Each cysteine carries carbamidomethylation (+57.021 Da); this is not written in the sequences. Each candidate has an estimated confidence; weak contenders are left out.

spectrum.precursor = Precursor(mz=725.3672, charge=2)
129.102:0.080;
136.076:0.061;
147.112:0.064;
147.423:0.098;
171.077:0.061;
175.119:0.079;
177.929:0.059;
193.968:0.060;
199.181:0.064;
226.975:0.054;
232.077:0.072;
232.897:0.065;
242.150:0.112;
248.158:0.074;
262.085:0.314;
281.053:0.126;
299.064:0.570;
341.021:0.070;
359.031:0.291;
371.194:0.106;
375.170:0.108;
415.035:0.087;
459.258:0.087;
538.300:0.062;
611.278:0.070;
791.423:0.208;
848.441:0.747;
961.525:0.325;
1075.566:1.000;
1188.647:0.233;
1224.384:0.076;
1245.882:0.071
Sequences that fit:
#1 M[Oxidation]NINLGGFNQLGR (99%)
Mods: oxidation on M1; Matched intensity: 57%; Backbone bonds with an ion: 6 of 12; Neutral mass: 1448.720 Da
Ion assignments: y_10 (1075.566), y_8 (848.441), y_9 (961.525), b_2 (262.085), y_11 (1188.647), y_7 (791.423), internal-QL (242.150), b_3 (375.170), y_1 (175.119), b_5-CH4SO (538.300)

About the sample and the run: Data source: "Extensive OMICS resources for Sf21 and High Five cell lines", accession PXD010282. Organisms in this study: Spodoptera frugiperda and Trichoplusia ni. Sample details: strain: High Five; material: cells; extract: tryptic peptides, high pH reversed-phase prefractionated; method: MaxQuant Andromeda peak list, HCD FTMS. Digestion: trypsin. Processing: isotope clusters collapsed and converted to charge 1; other peaks left as measured.